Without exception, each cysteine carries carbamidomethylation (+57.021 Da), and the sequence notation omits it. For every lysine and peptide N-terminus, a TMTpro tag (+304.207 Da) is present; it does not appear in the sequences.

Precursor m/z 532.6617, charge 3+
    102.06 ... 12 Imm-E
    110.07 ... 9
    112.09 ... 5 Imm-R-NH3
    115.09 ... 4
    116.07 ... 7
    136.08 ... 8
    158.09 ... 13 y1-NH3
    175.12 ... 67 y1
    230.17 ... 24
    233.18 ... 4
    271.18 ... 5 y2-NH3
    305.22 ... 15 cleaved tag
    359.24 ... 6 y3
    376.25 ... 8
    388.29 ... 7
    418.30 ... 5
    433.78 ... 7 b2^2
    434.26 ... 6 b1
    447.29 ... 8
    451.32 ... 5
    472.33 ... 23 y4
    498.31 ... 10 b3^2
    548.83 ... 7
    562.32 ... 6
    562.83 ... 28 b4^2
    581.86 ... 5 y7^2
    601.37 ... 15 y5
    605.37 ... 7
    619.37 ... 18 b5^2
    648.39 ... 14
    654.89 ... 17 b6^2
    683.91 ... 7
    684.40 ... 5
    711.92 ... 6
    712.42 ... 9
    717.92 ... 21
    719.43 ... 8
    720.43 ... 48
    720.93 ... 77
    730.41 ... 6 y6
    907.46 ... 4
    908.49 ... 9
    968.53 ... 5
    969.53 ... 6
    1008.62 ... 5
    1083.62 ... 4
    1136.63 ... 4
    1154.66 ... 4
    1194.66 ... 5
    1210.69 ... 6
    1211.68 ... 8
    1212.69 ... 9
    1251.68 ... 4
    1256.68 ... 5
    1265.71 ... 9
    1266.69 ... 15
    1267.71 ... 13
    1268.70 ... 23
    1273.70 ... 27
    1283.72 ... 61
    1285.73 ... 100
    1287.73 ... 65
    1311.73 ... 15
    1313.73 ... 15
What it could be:
1. EKEELALR 0.99
Modified residues: only the fixed ones
Error: +5.8 ppm
Share of listed intensity explained: 26%
Cleavages seen: 7 of 7
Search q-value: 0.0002
From protein: Ensconsin (Map7, O88735)
Stretches of unproven order: none

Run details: Source species: Mus musculus. The sample: material: medial prefrontal cortex. Protein cleavage by trypsin. Which instrument? Orbitrap Fusion Lumos.